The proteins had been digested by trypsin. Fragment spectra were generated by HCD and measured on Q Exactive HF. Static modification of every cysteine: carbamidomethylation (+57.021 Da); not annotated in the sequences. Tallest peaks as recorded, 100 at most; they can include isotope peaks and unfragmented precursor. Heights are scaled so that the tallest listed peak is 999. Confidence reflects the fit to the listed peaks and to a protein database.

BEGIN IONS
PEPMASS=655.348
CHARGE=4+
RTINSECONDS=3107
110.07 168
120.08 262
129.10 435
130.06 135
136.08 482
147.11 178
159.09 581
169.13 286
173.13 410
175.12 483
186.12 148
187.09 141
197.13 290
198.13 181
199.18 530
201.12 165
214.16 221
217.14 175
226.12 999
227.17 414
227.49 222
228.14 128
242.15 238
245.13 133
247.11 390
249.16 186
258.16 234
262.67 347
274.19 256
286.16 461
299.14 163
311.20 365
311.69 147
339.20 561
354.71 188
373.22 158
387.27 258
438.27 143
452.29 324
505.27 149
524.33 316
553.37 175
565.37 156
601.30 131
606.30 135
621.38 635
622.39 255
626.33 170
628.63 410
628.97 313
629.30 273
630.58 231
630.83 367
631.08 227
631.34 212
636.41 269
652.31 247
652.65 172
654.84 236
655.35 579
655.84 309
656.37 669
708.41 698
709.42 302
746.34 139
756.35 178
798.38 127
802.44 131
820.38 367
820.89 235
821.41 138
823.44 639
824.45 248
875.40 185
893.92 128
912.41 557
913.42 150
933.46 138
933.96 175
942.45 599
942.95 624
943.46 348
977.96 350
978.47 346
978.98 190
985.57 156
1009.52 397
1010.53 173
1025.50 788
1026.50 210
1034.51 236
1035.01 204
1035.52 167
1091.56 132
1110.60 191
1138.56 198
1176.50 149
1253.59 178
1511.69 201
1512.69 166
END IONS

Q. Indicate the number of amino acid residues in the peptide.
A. The peptide is 22 residues long.

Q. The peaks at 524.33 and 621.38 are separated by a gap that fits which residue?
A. Subtraction gives 97.05, which matches the residue mass of proline (P) (97.05).

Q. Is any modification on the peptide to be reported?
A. None.

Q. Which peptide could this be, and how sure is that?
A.
1) VPQLLIAPFKEEDEWDSPHIVR (very high, 99%)

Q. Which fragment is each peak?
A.
175.12 y1
274.19 y2
387.27 y3
524.33 y4
262.67 y4++
621.38 y5
311.20 y5++
708.41 y6
354.71 y6++
823.44 y7
1009.52 y8
505.27 y8++
1138.56 y9
1253.59 y10
1511.69 y12
756.35 y12++
820.38 y13++
893.92 y14++
942.45 y15++
628.63 y15+++
977.96 y16++
652.31 y16+++
1034.51 y17++
630.58 y21++++
197.13 b2
438.27 b4
933.46 y15-H2O++
1025.50 y17-H2O++
169.13 a2
655.35 precursor++++
198.13 internal PQ-CO
199.18 internal LL-CO
214.16 internal QL-CO
226.12 internal PQ
227.17 internal LL
242.15 internal QL
245.13 internal PF
339.20 internal PQL
373.22 internal PFK
452.29 internal PQLL
565.37 internal PQLLI
636.41 internal PQLLIA
110.07 imm H
120.08 imm F
159.09 imm W
622.39 y5 isotope
628.97 y15+++ isotope
629.30 y15+++ 2nd isotope
630.83 y21++++ isotope
631.08 y21++++ 2nd isotope
652.65 y16+++ isotope
709.42 y6 isotope
820.89 y13++ isotope
824.45 y7 isotope
933.96 y15-H2O++ isotope
942.95 y15++ isotope
943.46 y15++ 2nd isotope
978.47 y16++ isotope
978.98 y16++ 2nd isotope
1010.53 y8 isotope
1035.01 y17++ isotope
1035.52 y17++ 2nd isotope
1512.69 y12 isotope